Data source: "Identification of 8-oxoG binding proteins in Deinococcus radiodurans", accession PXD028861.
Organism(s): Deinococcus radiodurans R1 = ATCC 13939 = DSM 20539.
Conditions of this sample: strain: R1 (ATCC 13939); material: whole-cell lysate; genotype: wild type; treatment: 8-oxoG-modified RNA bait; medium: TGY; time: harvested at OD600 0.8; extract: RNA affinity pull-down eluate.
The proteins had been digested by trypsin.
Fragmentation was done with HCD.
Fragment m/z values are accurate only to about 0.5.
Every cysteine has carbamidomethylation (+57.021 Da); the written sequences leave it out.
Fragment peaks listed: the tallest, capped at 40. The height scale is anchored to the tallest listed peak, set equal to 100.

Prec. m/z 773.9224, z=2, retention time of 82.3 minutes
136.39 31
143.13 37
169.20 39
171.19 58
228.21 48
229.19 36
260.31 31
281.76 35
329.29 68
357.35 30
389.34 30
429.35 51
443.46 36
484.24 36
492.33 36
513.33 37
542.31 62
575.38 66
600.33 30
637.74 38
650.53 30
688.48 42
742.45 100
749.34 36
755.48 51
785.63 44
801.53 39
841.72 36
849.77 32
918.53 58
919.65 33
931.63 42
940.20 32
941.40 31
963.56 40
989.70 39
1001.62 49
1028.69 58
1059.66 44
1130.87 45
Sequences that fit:
  GAVEYWVSVVKPGR | 90%
PTMs: none; Chemical formula: C72H111N19O19; Calculated mass: 1545.8304 Da; Precursor mass error: -0.1 ppm; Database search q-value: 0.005; From protein: Large ribosomal subunit protein uL16 (rplP, Q9RXJ5); Organism: Deinococcus radiodurans; Measured neutral mass: 1545.830 Da
Marked peaks: 136.39 (Imm-Y); 228.21 (b3); 329.29 (y3); 357.35 (b4); 742.45 (y7); 841.72 (y8)